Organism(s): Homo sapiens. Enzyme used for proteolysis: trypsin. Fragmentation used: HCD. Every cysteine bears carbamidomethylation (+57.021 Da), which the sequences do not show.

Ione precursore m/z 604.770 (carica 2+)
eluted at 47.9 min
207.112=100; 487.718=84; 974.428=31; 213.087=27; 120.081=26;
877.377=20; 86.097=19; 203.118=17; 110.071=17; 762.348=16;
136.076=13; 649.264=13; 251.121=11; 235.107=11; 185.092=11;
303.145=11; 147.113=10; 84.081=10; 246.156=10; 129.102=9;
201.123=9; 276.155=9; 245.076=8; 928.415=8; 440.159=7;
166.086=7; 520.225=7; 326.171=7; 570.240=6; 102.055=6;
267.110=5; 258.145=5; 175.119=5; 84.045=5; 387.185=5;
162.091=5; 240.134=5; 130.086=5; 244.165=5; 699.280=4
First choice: SFPDIEDEEK
Posterior probability: 99%
PTMs: none
Molecular formula: C52H77N11O22
Theoretical neutral mass: 1207.5245 Da
Cleavages seen: 7 of 9
Source protein: Zinc finger protein 318 (ZNF318, Q5VUA4)
Order not fixed by the main ion series: S1-F2, D7-E8
Peak annotations:
ion	m/z
Imm-E-H2O	84.045
Imm-K-NH3	84.081
Imm-L/I	86.097
Imm-E	102.055
Imm-F	120.081
y1-H2O+	129.102
y1-NH3+	130.086
y1+	147.113
PD-CO internal	185.092
a2+	207.112
PD internal	213.087
b2+	235.107
ED internal	245.076
y2-H2O+	258.145
y2+	276.155
PDI internal	326.171
y3-H2O+	387.185
y8++	487.718
y4+	520.225
PDIED internal	570.240
y5+	649.264
PDIEDE internal	699.280
y6+	762.348
y7+	877.377
y8+	974.428